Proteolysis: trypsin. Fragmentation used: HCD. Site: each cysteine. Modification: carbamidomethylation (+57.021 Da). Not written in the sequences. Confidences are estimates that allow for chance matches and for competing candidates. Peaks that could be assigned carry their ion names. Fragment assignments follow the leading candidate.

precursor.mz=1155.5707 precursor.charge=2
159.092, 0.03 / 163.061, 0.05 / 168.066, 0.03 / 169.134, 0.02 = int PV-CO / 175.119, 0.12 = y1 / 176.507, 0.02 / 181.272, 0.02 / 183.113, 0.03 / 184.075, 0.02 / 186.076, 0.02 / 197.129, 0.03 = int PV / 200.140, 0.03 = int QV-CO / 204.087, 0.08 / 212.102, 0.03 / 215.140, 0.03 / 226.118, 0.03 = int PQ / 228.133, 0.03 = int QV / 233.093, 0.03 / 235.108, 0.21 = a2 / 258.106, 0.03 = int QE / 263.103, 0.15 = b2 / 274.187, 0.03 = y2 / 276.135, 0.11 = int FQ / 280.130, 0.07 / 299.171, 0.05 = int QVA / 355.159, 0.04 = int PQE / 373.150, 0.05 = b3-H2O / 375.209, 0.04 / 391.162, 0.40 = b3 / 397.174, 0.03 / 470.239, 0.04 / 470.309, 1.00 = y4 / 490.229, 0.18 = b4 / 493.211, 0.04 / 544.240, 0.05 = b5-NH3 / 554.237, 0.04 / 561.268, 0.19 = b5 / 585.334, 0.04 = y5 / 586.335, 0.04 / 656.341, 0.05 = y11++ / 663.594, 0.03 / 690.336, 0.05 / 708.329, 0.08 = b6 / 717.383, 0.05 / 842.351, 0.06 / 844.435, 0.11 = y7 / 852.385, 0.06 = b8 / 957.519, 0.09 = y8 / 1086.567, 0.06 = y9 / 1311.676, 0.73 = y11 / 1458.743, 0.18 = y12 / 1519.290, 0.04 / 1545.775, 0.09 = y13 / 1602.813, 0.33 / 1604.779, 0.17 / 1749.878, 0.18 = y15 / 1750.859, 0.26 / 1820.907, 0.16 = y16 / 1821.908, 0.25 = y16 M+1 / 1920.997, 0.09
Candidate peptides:
1. DFQVAFGSFPQELQMDPVVR 99%
Modifications: none | Molecular formula: C105H156N26O31S | Error: +5.1 ppm | Bonds covered: 15 of 19 | Order not shown by the fragments: D1-F2, P10-Q11, Q14-M15, P17-V18